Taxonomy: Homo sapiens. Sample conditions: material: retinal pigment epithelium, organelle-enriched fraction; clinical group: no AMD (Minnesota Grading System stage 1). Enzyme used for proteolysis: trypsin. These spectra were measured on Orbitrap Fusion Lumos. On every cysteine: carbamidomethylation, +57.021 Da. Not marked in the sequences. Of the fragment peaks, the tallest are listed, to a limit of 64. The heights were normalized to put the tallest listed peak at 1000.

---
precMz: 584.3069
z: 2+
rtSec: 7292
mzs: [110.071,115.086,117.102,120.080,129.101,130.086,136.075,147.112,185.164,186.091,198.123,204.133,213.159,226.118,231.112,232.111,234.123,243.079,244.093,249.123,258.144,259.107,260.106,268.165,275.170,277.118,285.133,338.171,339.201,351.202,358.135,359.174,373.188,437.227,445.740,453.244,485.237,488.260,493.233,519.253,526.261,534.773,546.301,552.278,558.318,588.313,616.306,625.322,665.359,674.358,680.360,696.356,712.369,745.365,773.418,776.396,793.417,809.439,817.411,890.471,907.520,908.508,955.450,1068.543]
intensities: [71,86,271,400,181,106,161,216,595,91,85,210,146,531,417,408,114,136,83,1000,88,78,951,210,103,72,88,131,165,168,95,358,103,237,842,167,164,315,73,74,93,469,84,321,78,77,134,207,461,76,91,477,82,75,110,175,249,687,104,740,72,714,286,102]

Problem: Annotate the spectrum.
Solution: y1 at 147.112, y2 at 204.133, y3 at 351.202, y4 at 488.260, y5 at 625.322, y6 at 696.356, y7 at 809.439, y8 at 908.508, y9 at 1068.543, y9²⁺ at 534.773, b2 at 260.106, b3 at 359.174, b6 at 680.360, b7 at 817.411, y1-H2O at 129.101, y1-NH3 at 130.086, y9-NH3²⁺ at 526.261, a2 at 232.111, CVL internal at 373.188, AHHF internal at 493.233, imm H at 110.071, imm F at 120.080

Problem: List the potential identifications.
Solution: VCVLAHHFGK
Match confidence: almost certain

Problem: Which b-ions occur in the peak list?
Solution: b2, b3, b6 and b7.

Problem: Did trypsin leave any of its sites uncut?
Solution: None were missed.